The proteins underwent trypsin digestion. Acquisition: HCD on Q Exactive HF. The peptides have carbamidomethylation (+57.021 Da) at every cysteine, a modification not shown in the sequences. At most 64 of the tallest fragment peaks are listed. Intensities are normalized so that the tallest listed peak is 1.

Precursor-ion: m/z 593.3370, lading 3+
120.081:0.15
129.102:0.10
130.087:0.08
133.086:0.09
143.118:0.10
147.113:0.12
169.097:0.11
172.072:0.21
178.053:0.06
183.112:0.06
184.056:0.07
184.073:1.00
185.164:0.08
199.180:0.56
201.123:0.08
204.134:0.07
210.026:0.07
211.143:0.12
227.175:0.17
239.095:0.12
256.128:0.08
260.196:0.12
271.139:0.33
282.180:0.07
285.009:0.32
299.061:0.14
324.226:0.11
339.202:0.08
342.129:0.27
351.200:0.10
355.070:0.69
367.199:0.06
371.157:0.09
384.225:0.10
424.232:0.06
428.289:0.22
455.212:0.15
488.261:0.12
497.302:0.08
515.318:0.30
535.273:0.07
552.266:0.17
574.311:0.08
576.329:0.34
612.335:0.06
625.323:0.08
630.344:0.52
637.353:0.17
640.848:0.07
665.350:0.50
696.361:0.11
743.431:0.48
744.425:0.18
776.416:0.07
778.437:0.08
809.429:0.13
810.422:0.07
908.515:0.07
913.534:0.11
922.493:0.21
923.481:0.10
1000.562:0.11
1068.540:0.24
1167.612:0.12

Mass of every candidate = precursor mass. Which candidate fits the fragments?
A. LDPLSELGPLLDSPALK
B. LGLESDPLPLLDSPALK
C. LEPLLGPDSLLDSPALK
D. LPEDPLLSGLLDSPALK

D

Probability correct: 99%
Labelled peaks: 147.113 [y1], 260.196 [y2], 428.289 [y4], 515.318 [y5], 630.344 [y6], 743.431 [y7], 913.534 [y9], 1000.562 [y10], 211.143 [b2], 455.212 [b4], 552.266 [b5], 665.350 [b6], 778.437 [b7], 922.493 [b9], 129.102 [y1-H2O], 130.087 [y1-NH3], 497.302 [y5-H2O], 612.335 [y6-H2O], 637.353 [a6], 256.128 [SPA internal], 282.180 [PAL internal], 324.226 [PLL internal], 342.129 [PED internal], 371.157 [DSPA internal]